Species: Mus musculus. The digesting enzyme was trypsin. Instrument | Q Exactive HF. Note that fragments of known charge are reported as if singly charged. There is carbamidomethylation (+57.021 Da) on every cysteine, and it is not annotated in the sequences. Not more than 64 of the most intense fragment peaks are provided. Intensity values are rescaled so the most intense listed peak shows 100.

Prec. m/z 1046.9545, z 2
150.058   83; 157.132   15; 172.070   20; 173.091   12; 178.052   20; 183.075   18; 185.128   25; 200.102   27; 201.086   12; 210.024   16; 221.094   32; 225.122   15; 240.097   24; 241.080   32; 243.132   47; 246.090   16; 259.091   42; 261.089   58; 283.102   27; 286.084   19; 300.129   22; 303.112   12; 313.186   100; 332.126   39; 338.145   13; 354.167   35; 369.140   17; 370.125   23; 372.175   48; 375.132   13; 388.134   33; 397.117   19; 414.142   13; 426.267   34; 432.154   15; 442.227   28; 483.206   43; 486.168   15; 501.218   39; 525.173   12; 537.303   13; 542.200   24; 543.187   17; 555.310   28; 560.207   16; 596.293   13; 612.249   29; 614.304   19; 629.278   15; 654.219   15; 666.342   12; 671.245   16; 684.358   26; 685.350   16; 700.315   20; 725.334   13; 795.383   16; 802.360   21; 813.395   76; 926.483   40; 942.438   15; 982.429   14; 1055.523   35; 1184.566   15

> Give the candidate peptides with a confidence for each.
IAQLEEELEEEQGNMEAM [99%]

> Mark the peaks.
y1 150.058 | a2 157.132 | b2 185.128 | y2 221.094 | int(QGN) 300.129 | int(GNM) 303.112 | b3 313.186 | y3-18 332.126 | int(LEE-18) 354.167 | int(EEE-18) 370.125 | int(LEE) 372.175 | int(NME) 375.132 | int(EEE) 388.134 | b4 426.267 | int(GNME) 432.154 | int(AQLE) 442.227 | int(LEEE) 501.218 | b5-18 537.303 | b5 555.310 | b6-18 666.342 | b6 684.358 | b7-18 795.383 | b7 813.395 | b8 926.483 | b9 1055.523 | b10 1184.566